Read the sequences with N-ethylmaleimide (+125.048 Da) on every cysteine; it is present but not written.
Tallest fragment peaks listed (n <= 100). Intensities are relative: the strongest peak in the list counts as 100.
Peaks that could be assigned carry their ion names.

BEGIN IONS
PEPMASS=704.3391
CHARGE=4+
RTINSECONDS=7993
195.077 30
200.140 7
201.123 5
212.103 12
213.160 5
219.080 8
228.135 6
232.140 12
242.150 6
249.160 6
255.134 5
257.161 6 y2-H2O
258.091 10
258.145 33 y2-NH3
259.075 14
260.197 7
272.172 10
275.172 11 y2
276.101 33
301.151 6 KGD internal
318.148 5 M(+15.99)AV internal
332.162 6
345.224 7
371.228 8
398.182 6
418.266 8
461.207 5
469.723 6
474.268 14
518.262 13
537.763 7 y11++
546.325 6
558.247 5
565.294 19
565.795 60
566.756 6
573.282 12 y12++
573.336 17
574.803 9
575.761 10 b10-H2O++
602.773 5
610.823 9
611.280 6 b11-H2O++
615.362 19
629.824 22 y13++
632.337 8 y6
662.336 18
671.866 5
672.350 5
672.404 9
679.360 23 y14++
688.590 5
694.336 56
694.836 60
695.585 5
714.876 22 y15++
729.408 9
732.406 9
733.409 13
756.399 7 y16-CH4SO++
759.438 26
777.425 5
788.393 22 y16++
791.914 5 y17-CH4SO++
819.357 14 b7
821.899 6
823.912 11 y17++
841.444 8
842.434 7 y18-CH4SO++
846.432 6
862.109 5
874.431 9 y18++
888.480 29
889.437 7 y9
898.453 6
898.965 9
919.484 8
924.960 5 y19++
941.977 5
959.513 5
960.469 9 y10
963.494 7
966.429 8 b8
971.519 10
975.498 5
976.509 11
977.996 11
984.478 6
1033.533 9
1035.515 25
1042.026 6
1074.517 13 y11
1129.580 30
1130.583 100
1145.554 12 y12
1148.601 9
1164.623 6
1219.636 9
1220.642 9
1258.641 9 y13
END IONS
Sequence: GQFKEDNFTTAM(+15.99)AVLANAGEAGKGDQK [0.99]
PTMs: oxidation on M12; Molecular formula: C119H188N34O43S; Monoisotopic mass: 2813.3290 Da; Error: -0.6 ppm; Intensity explained: 24%; Bonds covered: 14 of 26; Source protein: RNA helicase (Mtr4, Q9Y134); Protein positions: 348-374; Measured neutral mass: 2813.327 Da; Residues the ladder does not order: G1-N7, G19-A21, G22-D25, Q26-K27
Likely co-fragmented peptide: QM(+15.99)PGGWWQGTLK [z=2] - y2 260.197, b2 276.101, y4 418.266, y5 546.325, y6 732.406, y8 975.498, y10 1129.580

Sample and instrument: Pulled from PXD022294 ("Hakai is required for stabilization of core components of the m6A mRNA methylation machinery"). The sample was taken from Drosophila melanogaster. Recorded for this sample: strain: S2R+; material: cells; genotype: control knockdown (lacZ dsRNA). Protease: trypsin. The measurements used Q Exactive Plus as the mass spectrometer and HCD for fragmentation.